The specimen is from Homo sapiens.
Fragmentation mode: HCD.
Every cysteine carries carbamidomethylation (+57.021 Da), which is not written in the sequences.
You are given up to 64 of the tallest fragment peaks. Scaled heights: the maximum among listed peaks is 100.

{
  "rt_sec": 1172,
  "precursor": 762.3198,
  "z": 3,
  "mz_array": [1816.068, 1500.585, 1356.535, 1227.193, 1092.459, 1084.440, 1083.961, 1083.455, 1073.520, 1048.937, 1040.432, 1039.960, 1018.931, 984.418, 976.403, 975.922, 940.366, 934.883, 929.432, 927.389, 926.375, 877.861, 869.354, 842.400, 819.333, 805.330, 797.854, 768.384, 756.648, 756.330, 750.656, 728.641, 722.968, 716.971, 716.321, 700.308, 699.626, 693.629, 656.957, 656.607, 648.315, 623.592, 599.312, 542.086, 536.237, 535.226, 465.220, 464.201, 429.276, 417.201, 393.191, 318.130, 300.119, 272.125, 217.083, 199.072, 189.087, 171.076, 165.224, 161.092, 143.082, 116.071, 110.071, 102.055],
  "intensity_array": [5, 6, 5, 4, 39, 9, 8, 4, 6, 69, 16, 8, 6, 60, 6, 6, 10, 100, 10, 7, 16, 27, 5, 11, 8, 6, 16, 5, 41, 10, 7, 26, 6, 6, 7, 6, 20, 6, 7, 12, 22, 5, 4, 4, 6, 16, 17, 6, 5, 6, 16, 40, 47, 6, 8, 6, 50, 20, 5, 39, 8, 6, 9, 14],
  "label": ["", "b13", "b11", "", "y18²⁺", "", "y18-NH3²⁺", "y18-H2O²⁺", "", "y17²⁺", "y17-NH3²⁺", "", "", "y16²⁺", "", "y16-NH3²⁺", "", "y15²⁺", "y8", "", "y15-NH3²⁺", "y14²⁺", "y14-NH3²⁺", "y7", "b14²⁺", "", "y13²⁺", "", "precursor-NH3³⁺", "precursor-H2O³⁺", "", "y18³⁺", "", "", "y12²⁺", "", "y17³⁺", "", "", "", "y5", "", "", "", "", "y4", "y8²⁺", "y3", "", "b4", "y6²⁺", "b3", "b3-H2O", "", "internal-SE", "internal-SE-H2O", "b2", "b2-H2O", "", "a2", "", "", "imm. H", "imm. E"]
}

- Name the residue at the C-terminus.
  C, cysteine.

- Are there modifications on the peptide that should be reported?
  No, there is none to report.

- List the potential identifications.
  TSEVNCYRCGESGHLAREC
Probability correct: 99%